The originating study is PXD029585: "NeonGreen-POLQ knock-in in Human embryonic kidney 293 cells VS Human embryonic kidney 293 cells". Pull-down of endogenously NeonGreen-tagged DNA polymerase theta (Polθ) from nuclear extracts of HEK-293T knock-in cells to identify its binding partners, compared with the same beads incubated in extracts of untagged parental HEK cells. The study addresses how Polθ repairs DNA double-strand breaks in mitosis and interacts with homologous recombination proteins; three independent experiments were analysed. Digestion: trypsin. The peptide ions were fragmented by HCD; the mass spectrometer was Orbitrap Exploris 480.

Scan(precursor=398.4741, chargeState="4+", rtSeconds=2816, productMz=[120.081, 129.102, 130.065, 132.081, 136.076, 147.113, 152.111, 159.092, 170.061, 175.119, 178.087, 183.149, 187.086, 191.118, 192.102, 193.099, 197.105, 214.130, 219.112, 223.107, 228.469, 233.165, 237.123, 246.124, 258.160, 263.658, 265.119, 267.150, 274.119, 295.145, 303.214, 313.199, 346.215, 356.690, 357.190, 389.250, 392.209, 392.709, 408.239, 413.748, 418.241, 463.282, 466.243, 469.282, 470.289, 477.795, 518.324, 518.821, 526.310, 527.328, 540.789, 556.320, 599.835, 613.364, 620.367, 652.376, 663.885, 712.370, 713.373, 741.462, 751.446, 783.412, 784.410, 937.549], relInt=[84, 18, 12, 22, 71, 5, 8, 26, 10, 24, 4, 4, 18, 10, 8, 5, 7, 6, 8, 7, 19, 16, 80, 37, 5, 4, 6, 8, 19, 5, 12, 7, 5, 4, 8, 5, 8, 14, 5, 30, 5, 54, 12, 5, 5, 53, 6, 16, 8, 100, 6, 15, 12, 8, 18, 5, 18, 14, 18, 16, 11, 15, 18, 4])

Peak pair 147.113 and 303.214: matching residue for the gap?
Difference 156.101, in line with arginine (R) (residue mass 156.101).

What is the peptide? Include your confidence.
TYSWVGRPLLDRK
Match confidence: confident

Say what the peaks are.
y9++ 527.33 | a2+ 237.12 | imm. Y 136.08 | y8++ 477.80 | int. SW-CO 246.12 | imm. W 159.09 | int. SW 274.12 | y1-H2O+ 129.10 | y10++ 620.37 | y11++ 663.89 | y6+ 741.46 | y9-NH3++ 518.82 | y2+ 303.21 | y2++ 152.11 | int. VGR 313.20 | int. GR 214.13 | b2+ 265.12 | y9-H2O++ 518.32 | y8-NH3++ 469.28 | y1+ 147.11 | y3+ 418.24

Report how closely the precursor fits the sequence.
The calculated m/z comes out at 398.4742, for an error of -0.3 ppm.

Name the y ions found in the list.
y1, y2, y3, y6, y8, y9, y10 and y11.

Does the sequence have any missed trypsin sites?
n = 1; after R12.